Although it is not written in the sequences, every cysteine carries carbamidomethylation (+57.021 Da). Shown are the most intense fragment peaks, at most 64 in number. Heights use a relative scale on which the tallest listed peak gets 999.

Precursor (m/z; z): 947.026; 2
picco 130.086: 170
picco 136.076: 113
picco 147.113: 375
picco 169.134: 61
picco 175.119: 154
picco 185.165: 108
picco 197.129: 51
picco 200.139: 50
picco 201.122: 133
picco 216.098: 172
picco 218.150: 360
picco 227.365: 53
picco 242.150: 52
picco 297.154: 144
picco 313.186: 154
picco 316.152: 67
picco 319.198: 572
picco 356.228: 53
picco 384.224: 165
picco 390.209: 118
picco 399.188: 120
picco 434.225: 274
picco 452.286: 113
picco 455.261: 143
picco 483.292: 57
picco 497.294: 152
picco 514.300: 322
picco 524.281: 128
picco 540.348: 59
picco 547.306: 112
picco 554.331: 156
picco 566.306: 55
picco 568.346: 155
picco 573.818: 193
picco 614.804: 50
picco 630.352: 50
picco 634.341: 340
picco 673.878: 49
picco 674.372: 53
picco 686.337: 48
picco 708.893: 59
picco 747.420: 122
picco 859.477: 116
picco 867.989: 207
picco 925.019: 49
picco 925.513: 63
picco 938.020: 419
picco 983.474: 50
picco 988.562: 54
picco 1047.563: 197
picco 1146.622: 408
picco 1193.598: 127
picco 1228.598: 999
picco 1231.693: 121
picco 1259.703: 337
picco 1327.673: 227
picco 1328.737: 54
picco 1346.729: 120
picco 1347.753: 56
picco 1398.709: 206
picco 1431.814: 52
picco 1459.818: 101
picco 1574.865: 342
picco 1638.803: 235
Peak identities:
ion	m/z
y1	147.113
y2	218.150
y3	319.198
y4	434.225
y5	547.306
y6	634.341
y7	747.420
y17++	867.989
b6	566.306
b11	1047.563
b11++	524.281
b12	1146.622
b12++	573.818
b13	1259.703
b13++	630.352
b14	1346.729
b14++	673.878
b15	1459.818
b16	1574.865
y1-NH3	130.086
y2-H2O	200.139
y2-NH3	201.122
y17-NH3++	859.477
b14-H2O	1328.737
precursor-H2O++	938.020
internal SLD	316.152
Candidate: GTPGPRPLGDVVISLDTAK - 99%
PTMs: none
Monoisotopic mass: 1892.0367 Da
Bonds covered: 10 of 18
From protein: Endoribonuclease YbeY (ybeY, Q1D375)
Location: 206-224
Organism: Myxococcus xanthus
Order not fixed by the main ion series: G1-T2, P3-R6, P7-V11
Apparently also in the isolation window: ALGAALAVPCDLTQPQAAK [z=2] - b3 242.150, b4 313.186, b5 384.224, y5 514.300, b7 568.346, y11 1228.598, y12 1327.673, y13 1398.709

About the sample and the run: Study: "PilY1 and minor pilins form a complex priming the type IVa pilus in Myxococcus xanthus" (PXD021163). Sample source (organism): Myxococcus xanthus DK 1622. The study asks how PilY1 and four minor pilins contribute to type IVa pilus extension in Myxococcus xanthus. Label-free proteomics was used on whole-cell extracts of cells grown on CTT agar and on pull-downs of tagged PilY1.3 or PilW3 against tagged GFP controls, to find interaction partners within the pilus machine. The sample: strain: DK1622 derivative. Proteins were cut into peptides with trypsin. For these measurements the instrument was Q Exactive.